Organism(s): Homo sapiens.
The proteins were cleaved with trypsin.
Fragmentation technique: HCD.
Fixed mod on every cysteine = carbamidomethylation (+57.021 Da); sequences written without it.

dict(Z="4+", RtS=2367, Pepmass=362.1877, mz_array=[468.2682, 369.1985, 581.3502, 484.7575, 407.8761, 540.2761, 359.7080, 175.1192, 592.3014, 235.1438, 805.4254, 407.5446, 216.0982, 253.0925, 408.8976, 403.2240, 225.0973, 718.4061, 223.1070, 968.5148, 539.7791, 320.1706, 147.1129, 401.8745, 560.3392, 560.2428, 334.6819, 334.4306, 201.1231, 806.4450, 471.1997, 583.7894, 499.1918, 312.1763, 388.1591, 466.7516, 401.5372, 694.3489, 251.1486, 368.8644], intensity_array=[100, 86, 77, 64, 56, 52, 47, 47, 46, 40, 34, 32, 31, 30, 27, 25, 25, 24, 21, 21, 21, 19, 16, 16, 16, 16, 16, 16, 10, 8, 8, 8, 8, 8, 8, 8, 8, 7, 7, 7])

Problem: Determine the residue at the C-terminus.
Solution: Arginine (R)

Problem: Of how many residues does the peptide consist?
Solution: Length: 12 residues.

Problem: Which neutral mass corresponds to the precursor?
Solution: Computed: 1444.722 Da. Method: (m/z − 1.00728) × 4.

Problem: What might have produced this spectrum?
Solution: VYSQYSHLVGHR 99%

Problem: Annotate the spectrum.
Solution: 175.1192 y1, 216.0982 int. SQ, 225.0973 int. SH, 235.1438 a2, 251.1486 int. HL, 312.1763 y2, 359.7080 y6++, 369.1985 y3, 388.1591 int. YSH, 403.2240 y7++, 468.2682 y4, 484.7575 y8++, 539.7791 y9-H2O++, 540.2761 y9-NH3++, 581.3502 y5, 583.7894 y10-NH3++, 592.3014 y10++, 718.4061 y6, 968.5148 y8

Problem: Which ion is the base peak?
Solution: m/z 468.2682 = y4; the last 4 residues (VGHR), charge 1+.